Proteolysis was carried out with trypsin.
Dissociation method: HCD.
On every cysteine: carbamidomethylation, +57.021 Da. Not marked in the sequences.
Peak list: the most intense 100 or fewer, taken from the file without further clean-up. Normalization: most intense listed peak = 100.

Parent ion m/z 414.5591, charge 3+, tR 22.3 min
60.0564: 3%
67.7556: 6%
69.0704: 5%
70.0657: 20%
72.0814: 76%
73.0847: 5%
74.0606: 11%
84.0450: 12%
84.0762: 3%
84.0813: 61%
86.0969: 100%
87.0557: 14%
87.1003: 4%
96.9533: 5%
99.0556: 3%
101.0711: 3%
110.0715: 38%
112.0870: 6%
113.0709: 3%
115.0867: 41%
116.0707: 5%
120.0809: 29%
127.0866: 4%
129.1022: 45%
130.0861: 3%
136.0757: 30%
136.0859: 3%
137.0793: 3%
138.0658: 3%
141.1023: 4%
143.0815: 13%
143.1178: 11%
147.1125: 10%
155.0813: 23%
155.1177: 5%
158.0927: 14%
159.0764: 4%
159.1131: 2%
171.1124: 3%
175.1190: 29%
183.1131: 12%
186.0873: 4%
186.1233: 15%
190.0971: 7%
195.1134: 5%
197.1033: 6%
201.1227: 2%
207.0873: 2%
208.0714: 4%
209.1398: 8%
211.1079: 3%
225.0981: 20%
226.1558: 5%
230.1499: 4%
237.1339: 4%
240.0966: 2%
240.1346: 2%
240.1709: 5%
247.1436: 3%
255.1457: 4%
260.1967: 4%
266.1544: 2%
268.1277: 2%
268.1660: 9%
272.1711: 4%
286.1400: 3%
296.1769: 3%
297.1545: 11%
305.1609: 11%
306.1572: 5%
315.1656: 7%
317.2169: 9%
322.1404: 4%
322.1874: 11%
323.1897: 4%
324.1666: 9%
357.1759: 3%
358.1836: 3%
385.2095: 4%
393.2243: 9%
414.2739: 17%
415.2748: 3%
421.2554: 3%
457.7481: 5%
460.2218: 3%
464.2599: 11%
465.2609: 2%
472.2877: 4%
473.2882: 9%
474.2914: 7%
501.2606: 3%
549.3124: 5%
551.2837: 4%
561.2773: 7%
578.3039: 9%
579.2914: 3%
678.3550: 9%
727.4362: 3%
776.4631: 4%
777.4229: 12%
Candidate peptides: {"TKTGYINAAFR": "99%"}
Modifications: none
Formula: C56H88N16O16
Monoisotopic mass: 1240.6564 Da
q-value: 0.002
Neutral mass: 1240.655 Da
Residues the ladder does not order: T1-K2, T3-Y5
Ion assignments: 74.0606 a1, 84.0813 K-NH3 immonium, 86.0969 L/I immonium, 87.0557 N immonium, 87.1003 L/I immonium 13C, 112.0870 R-NH3 immonium, 120.0809 F immonium, 136.0757 Y immonium, 137.0793 Y immonium 13C, 158.0927 y1-NH3, 175.1190 y1, 230.1499 b2, 305.1609 y2-NH3, 322.1404 internal TGY, 322.1874 y2, 323.1897 y2 13C, 393.2243 y3, 464.2599 y4, 465.2609 y4 13C, 551.2837 b5, 561.2773 y5-NH3, 578.3039 y5